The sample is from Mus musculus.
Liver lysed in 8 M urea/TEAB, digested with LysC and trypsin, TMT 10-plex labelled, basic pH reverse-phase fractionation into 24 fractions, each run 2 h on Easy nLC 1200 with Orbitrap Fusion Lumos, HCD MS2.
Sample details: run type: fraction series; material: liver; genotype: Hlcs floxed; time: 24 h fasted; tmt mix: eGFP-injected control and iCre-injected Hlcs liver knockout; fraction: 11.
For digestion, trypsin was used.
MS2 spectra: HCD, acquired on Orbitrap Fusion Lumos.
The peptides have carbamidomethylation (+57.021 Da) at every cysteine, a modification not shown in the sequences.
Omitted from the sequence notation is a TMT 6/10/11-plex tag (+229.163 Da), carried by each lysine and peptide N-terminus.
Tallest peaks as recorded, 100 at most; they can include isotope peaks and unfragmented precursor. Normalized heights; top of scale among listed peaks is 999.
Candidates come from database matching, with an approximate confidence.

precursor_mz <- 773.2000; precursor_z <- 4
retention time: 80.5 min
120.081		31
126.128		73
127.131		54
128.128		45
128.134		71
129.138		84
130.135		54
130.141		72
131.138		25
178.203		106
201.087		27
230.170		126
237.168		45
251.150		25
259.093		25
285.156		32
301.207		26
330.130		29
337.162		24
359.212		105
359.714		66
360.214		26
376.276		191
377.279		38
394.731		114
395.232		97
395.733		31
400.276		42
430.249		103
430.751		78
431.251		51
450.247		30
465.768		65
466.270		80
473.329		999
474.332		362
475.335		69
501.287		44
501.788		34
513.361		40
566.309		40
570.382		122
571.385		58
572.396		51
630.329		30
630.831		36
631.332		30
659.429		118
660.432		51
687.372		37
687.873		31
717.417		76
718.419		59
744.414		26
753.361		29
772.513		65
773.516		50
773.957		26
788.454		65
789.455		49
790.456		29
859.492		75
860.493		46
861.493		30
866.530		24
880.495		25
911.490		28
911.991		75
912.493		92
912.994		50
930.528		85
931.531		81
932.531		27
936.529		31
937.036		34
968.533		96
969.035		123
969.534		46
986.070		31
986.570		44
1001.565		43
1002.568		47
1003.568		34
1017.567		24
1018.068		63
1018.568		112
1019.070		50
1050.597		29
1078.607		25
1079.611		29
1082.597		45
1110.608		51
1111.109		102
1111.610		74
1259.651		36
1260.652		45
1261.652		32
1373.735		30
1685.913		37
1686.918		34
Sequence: AVLGM[+15.9949]AAAAEELLAQHLVQGVISVPK (99%)
Monoisotopic mass: 3088.7724 Da; Bond coverage: 16 of 25; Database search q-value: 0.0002; Protein's organism: Mus musculus; Stretches of unproven order: L12-H16, L17-V18, Q19-I22
Peaks accounted for: reporter 126.128, reporter 127.131, reporter 128.128, reporter 128.134, reporter 129.138, reporter 130.135, reporter 130.141, reporter 131.138, int AE 201.087, cleaved tag 230.170, y2(2+) 237.168, int HL 251.150, int EE 259.093, int VQG 285.156, b1 301.207, int AEE 330.130, int AQH 337.162, y1 376.276, y1 13C 377.279, b2 400.276, int LAQH 450.247, y2 473.329, y2 13C 474.332, y2 13C2 475.335, b3 513.361, b4 570.382, b4 13C 571.385, y3 572.396, y4 659.429, y4 13C 660.432, b5 717.417, b5 13C 718.419, b6 788.454, b6 13C 789.455, b6 13C2 790.456, b7 859.492, b7 13C 860.493, b7 13C2 861.493, b8-CH4SO 866.530, b16(2+) 911.490, b8 930.528, b8 13C 931.531, b8 13C2 932.531, b9 1001.565, b9 13C 1002.568, b9 13C2 1003.568, b18(2+) 1017.567, b11 1259.651, b11 13C 1260.652, b11 13C2 1261.652